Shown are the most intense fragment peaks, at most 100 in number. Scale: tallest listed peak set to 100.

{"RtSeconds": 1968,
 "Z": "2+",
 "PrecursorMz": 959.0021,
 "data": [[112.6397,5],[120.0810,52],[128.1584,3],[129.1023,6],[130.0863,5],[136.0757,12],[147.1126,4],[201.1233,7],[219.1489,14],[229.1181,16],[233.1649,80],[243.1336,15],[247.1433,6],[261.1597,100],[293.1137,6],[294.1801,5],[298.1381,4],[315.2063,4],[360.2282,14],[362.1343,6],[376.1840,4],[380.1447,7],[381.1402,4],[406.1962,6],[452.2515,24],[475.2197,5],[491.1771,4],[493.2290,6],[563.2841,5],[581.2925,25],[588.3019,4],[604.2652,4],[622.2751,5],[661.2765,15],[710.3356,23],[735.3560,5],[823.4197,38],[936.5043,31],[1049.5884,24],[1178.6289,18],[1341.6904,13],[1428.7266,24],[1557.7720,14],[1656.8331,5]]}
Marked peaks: 147.1126: y1 +K, 294.1801: y2 +F, 452.2515: y4 +GT, 581.2925: y5 +E, 710.3356: y6 +Q[+0.9840], 823.4197: y7 +L, 936.5043: y8 +I, 1049.5884: y9 +L, 1178.6289: y10 +E, 1341.6904: y11 +Y, 1428.7266: y12 +S, 1557.7720: y13 +E, 1656.8331: y14 +V, 261.1597: b2 +LF, 360.2282: b3 +V, 129.1023: y1-H2O, 130.0863: y1-NH3, 563.2841: y5-H2O, 233.1649: a2, 201.1233: int(VE-CO), 219.1489: int(FV-CO), 229.1181: int(VE), 243.1336: int(EL), 247.1433: int(FV), 293.1137: int(YE), 362.1343: int(ESY-H2O), 376.1840: int(FVE), 380.1447: int(ESY), 406.1962: int(YEL), 493.2290: int(SYEL), 120.0810: F immonium, 136.0757: Y immonium
Ranking:
1. LFVESYELILQ[+0.9840]EGTFK - near certain, 99%
Elemental formula: C91H137N17O28 | Theoretical neutral mass: 1915.9819 Da | Precursor mass error: +4.0 ppm | Explained intensity: 91% | Backbone bonds with an ion: 13 of 15 | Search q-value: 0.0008 | Protein match: Mucin-5B (MUC5B, Q9HC84) | Residues: 957-972 | Organism: Homo sapiens | Precursor neutral mass: 1915.990 Da

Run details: Sampled organism(s): Homo sapiens. Sample details: material: sputum. Peptides were produced with trypsin as the protease. Spectra from Q Exactive HF.